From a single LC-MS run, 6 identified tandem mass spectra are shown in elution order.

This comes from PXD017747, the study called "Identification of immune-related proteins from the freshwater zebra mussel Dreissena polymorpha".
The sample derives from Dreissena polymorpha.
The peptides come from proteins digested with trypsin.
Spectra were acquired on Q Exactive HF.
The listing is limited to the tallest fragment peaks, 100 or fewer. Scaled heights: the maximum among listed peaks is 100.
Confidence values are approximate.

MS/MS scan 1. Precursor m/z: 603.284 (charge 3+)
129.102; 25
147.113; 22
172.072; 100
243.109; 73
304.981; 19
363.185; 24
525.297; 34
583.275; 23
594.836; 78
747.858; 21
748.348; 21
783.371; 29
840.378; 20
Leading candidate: NGAAGAFNHKEQGYTDK
Posterior probability: 0.90
Modifications: none
Molecular formula: C77H114N24O27
Protein: Enoyl reductase (ER) domain-containing protein (DPMN_156160, A0A9D4FQ72)
Protein positions: 193-209
Order taken from the database: N1-G2, G5-H9, K10-Q12, G13-Y14, T15-D16
Interpreted peaks:
147.113: y(1)
363.185: y(3)
583.275: y(5)
747.858: y(13)²⁺
783.371: y(14)²⁺
172.072: b(2)
243.109: b(3)
840.378: b(9)
129.102: y(1)-H2O

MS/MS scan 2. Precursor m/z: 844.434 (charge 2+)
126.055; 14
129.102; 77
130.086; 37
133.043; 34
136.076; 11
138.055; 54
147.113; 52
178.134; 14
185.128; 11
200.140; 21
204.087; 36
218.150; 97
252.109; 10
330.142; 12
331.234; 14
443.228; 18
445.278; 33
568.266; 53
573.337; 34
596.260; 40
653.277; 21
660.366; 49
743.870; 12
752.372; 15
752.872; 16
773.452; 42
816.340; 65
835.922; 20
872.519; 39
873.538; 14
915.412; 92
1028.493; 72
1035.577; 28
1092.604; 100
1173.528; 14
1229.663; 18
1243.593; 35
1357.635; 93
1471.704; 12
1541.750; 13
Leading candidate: IAC[Carbamidomethyl]NHGYVLSGANIAK
Posterior probability: 0.99
Modifications: carbamidomethylation on C3
Molecular formula: C73H118N22O22S
Protein: Uncharacterized protein (DPMN_184286, A0A9D4DIW3)
Protein positions: 341-356
Order taken from the database: I1-A2, C3-N4, G11-A12
Interpreted peaks:
147.113: y(1)
218.150: y(2)
331.234: y(3)
445.278: y(4)
573.337: y(6)
660.366: y(7)
773.452: y(8)
872.519: y(9)
1035.577: y(10)
1092.604: y(11)
1229.663: y(12)
752.372: y(14)²⁺
185.128: b(2)
596.260: b(5)
653.277: b(6)
816.340: b(7)
915.412: b(8)
1028.493: b(9)
1243.593: b(12)
1357.635: b(13)
1541.750: b(15)
129.102: y(1)-H2O
130.086: y(1)-NH3
200.140: y(2)-H2O
568.266: a(5)
835.922: parent-NH3²⁺
252.109: int(NH)
330.142: int(SGAN)
133.043: Imm-C(cam)
136.076: Imm-Y
752.872: y(14)²⁺ 13C

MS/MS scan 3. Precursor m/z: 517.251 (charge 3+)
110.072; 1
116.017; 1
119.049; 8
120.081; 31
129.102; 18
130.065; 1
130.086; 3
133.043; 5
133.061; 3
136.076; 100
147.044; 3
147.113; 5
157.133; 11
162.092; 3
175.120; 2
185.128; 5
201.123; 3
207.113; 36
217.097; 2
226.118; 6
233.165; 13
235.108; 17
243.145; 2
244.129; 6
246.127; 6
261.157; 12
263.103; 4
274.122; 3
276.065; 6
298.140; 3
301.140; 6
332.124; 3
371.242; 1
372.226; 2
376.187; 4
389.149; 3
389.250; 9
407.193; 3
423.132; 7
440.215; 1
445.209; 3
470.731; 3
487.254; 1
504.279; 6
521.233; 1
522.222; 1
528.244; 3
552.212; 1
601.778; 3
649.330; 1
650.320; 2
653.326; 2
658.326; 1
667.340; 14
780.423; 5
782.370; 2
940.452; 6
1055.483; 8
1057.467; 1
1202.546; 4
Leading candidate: YALFDC[Carbamidomethyl]IYDKNK
Posterior probability: 0.99
Modifications: carbamidomethylation on C6
Molecular formula: C71H104N16O21S
Protein: ADF-H domain-containing protein (DPMN_051335, A0A9D4CIT1)
Protein positions: 70-81
Order taken from the database: Y1-A2
Interpreted peaks:
147.113: y(1)
261.157: y(2)
389.250: y(3)
504.279: y(4)
667.340: y(5)
780.423: y(6)
940.452: y(7)
470.731: y(7)²⁺
1055.483: y(8)
528.244: y(8)²⁺
1202.546: y(9)
601.778: y(9)²⁺
658.326: y(10)²⁺
235.108: b(2)
129.102: y(1)-H2O
130.086: y(1)-NH3
243.145: y(2)-H2O
244.129: y(2)-NH3
371.242: y(3)-H2O
372.226: y(3)-NH3
487.254: y(4)-NH3
649.330: y(5)-H2O
650.320: y(5)-NH3
217.097: b(2)-H2O
207.113: a(2)
157.133: int(AL-CO)
185.128: int(AL)
246.127: int(C[Carbamidomethyl]I-CO)
263.103: int(FD)
274.122: int(C[Carbamidomethyl]I)
276.065: int(DC[Carbamidomethyl])
376.187: int(LFD)
389.149: int(DC[Carbamidomethyl]I)
407.193: int(YDK)
423.132: int(FDC[Carbamidomethyl])
521.233: int(YDKN)
552.212: int(DC[Carbamidomethyl]IY)
120.081: Imm-F
133.043: Imm-C(cam)
136.076: Imm-Y

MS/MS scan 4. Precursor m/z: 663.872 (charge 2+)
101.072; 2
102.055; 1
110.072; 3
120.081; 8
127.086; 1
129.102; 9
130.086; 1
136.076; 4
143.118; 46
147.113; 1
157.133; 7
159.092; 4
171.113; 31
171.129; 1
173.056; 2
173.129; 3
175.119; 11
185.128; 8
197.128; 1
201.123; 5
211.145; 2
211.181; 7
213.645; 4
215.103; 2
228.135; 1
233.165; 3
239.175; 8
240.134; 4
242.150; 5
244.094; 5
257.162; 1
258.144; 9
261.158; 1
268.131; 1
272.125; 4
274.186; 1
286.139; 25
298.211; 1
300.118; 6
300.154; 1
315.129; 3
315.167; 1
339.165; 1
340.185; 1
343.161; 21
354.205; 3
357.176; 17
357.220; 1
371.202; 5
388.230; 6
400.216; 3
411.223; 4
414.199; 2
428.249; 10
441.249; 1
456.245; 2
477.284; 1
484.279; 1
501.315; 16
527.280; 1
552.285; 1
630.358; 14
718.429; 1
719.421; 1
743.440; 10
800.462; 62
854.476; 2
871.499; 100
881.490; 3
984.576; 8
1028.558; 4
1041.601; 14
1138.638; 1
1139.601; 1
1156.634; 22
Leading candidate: AVDGIAGLEINVR
Posterior probability: 0.99
Modifications: none
Molecular formula: C57H99N17O19
Protein: Macroglobulin domain-containing protein (DPMN_128610, A0A9D4JVX0)
Protein positions: 114-126
Order taken from the database: A1-V2
Interpreted peaks:
175.119: y(1)
274.186: y(2)
388.230: y(3)
501.315: y(4)
630.358: y(5)
743.440: y(6)
800.462: y(7)
871.499: y(8)
984.576: y(9)
1041.601: y(10)
1156.634: y(11)
171.113: b(2)
286.139: b(3)
343.161: b(4)
456.245: b(5)
527.280: b(6)
257.162: y(2)-NH3
371.202: y(3)-NH3
854.476: y(8)-NH3
1139.601: y(11)-NH3
268.131: b(3)-H2O
143.118: a(2)
258.144: a(3)
315.167: a(4)
428.249: a(5)
157.133: int(IA-CO)
173.056: int(DG)
185.128: int(IA)
215.103: int(VD)
228.135: int(IN)
242.150: int(GIA)
272.125: int(VDG)
300.154: int(GLE)
339.165: int(EIN-H2O)
357.176: int(EIN)
102.055: Imm-E

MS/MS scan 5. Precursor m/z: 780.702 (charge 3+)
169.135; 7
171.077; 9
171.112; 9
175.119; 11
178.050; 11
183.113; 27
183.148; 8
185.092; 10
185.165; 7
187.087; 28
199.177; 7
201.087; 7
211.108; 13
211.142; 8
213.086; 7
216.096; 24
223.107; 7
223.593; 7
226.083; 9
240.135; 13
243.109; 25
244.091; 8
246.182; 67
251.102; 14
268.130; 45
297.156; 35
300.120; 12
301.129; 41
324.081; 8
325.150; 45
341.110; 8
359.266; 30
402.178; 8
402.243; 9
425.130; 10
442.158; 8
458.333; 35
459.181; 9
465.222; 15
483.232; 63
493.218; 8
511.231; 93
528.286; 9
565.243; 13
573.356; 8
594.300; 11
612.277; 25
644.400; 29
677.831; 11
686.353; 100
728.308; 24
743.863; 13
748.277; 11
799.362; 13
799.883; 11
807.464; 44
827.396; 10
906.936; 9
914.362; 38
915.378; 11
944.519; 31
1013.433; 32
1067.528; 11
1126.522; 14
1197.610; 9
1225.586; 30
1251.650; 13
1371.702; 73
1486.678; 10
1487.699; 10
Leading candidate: [Gln->pyro-Glu]-QVGGWTNQDPSDQHYADVLVK
Posterior probability: 0.99
Modifications: cyclisation to pyroglutamate on the N-terminus
Molecular formula: C103H150N28O35
Protein: Cystatin domain-containing protein (DPMN_095017, A0A9D4L8G9)
Protein positions: 201-221
Order taken from the database: Q1-V2, N7-Q8, P10-S11, D12-Q13, V20-K21
Interpreted peaks:
246.182: y(2)
359.266: y(3)
458.333: y(4)
573.356: y(5)
644.400: y(6)
807.464: y(7)
944.519: y(8)
594.300: y(10)²⁺
1371.702: y(12)
686.353: y(12)²⁺
743.863: y(13)²⁺
211.108: b(2)
268.130: b(3)
325.150: b(4)
511.231: b(5)
612.277: b(6)
528.286: y(9)-NH3²⁺
677.831: y(12)-NH3²⁺
906.936: y(16)-NH3²⁺
251.102: b(3)-NH3
493.218: b(5)-H2O
183.113: a(2)
240.135: a(3)
297.156: a(4)
185.092: int(PS)
213.086: int(DP)
216.096: int(TN)
243.109: int(NQ)
300.120: int(DPS)
301.129: int(HY)
402.178: int(WTN)
459.181: int(TNQD)

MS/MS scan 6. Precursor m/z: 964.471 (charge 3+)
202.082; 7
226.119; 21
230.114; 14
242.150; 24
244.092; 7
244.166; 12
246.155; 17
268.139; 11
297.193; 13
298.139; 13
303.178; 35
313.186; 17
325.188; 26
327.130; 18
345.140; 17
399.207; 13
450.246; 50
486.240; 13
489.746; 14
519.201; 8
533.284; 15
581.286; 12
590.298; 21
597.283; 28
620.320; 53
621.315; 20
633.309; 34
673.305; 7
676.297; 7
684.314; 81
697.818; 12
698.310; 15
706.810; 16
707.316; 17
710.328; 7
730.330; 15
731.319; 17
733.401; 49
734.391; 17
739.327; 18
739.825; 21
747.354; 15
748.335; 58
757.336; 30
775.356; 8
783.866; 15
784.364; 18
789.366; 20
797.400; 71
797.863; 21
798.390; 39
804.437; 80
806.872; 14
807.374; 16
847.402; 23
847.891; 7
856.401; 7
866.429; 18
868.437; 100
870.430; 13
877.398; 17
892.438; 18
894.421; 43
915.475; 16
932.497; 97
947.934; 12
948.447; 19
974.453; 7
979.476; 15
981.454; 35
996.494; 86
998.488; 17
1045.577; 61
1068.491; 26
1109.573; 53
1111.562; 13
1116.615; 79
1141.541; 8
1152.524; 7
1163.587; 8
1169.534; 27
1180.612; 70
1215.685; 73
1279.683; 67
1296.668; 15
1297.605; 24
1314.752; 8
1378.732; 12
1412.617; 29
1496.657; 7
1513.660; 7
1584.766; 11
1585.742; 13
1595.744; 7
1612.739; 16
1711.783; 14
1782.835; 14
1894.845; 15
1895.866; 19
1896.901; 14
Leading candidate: QRNSFGGFSSTQDTVVALQALSM[Oxidation]FGAR
Posterior probability: 0.99
Modifications: oxidation on M23
Molecular formula: C124H195N37O41S
Protein: Uncharacterized protein (DPMN_108189, A0A9D4QKP6)
Protein positions: 604-630
Order taken from the database: Q1-N3, A26-R27
Interpreted peaks:
246.155: y(2)
303.178: y(3)
450.246: y(4)
597.283: y(5)
684.314: y(6)
797.400: y(7)
868.437: y(8)
996.494: y(9)
1109.573: y(10)
1180.612: y(11)
1279.683: y(12)
1378.732: y(13)
399.207: b(3)
486.240: b(4)
633.309: b(5)
747.354: b(7)
894.421: b(8)
981.454: b(9)
1068.491: b(10)
1169.534: b(11)
1297.605: b(12)
1412.617: b(13)
706.810: b(13)²⁺
1513.660: b(14)
757.336: b(14)²⁺
1612.739: b(15)
806.872: b(15)²⁺
1711.783: b(16)
856.401: b(16)²⁺
1782.835: b(17)
533.284: y(5)-CH4SO
733.401: y(7)-CH4SO
804.437: y(8)-CH4SO
932.497: y(9)-CH4SO
979.476: y(9)-NH3
489.746: y(9)-H2O²⁺
1045.577: y(10)-CH4SO
1116.615: y(11)-CH4SO
1163.587: y(11)-NH3
1215.685: y(12)-CH4SO
1314.752: y(13)-CH4SO
268.139: b(2)-NH3
673.305: b(6)-NH3
730.330: b(7)-NH3
877.398: b(8)-NH3
1152.524: b(11)-NH3
697.818: b(13)-H2O²⁺
698.310: b(13)-NH3²⁺
1496.657: b(14)-NH3
748.335: b(14)-H2O²⁺
797.863: b(15)-H2O²⁺
847.402: b(16)-H2O²⁺
847.891: b(16)-NH3²⁺
866.429: a(8)
1141.541: a(11)
202.082: int(NS)
230.114: int(TQ)
242.150: int(LQ)
244.092: int(QD)
313.186: int(ALQ)
327.130: int(TQD-H2O)
345.140: int(TQD)
707.316: b(13)²⁺ 13C
807.374: b(15)²⁺ 13C